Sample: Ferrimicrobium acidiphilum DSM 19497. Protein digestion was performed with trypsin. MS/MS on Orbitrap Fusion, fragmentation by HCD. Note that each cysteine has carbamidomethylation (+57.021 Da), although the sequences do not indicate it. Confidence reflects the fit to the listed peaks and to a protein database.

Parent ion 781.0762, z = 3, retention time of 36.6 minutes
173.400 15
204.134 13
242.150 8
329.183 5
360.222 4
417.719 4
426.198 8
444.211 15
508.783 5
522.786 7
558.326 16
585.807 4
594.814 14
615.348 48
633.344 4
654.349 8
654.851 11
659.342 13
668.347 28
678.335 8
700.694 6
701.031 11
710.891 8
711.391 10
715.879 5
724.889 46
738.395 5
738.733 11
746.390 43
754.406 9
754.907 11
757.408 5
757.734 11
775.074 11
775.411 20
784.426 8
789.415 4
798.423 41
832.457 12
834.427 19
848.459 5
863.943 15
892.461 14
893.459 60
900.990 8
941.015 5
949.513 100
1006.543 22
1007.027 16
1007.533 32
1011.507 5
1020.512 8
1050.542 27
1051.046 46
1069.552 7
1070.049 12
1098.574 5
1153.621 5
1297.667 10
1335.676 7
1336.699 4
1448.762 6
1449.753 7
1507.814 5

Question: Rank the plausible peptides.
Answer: {"AGLSDPHRPIGSFLFMGPTGVGK": "99%"}

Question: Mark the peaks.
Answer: y18++ 949.513; y9+ 893.459; y7+ 615.348; b14++ 724.889; y20++ isotope 1051.046; y8+ 746.390; b15++ 798.423; y19++ isotope 1007.533; b13++ 668.347; y20++ 1050.542; y10+ 1006.543; prec-H2O+++ isotope 775.411; b8+ 834.427; y19++ 1007.027; y6+ 558.326; b5+ 444.211; b16++ 863.943; b17++ 892.461; b12++ 594.814; b13-H2O++ 659.342; y2+ 204.134; b21++ isotope 1070.049; y16++ 832.457; prec-H2O+++ 775.074; y20+++ isotope 701.031; y15++ isotope 754.907; y21+++ isotope 738.733; y13+ 1297.667; y15++ 754.406; y17++ 900.990; b3+ 242.150; b5-H2O+ 426.198; b13+ 1335.676; b14+ isotope 1449.753; b10++ 522.786; b21++ 1069.552; y20+++ 700.694; b14+ 1448.762; y15+ 1507.814; b20-NH3++ 1011.507; b14-H2O++ 715.879; y21+++ 738.395; y21-NH3++ 1098.574; y11+ 1153.621; b4+ 329.183; y4+ 360.222; b8++ 417.719; b15-H2O++ 789.415; b12-H2O++ 585.807